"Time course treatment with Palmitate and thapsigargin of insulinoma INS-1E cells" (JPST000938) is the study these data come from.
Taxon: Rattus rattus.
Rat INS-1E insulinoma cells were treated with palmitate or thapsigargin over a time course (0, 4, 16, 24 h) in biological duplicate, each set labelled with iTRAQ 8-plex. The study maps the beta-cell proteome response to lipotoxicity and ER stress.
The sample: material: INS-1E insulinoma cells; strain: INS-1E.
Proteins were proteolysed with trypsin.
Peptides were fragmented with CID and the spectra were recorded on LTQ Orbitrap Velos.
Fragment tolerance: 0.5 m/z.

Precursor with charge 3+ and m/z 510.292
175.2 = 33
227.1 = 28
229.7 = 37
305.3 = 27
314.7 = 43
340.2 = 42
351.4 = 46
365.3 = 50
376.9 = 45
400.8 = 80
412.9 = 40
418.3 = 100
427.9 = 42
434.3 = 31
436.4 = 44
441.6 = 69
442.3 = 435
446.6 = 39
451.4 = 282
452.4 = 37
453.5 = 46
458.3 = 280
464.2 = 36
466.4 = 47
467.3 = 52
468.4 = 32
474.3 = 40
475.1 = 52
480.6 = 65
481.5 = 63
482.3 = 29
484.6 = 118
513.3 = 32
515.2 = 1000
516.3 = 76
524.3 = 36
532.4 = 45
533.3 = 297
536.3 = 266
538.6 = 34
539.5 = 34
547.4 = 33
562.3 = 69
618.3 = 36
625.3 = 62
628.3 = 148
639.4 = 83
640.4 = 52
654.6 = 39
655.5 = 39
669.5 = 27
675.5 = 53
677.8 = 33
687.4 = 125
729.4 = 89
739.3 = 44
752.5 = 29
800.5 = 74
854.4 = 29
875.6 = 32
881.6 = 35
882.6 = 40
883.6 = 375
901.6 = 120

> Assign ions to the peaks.
175.2 y1; 458.3 y4; 515.2 y5; 628.3 y6; 314.7 y6 2+; 729.4 y7; 365.3 y7 2+; 418.3 b1; 533.3 b2; 687.4 b4; 800.5 b5; 400.8 b5 2+; 901.6 b6; 451.4 b6 2+; 536.3 b8 2+; 442.3 b6-H2O 2+; 516.3 y5 isotope

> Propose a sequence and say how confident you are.
1. [iTRAQ8plex]-LDPGLTLGPGER: confident, 99%

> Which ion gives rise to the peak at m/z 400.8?
m/z 400.8 is due to b5 2+, that is, the first 5 residues (LDPGL), charge 2+.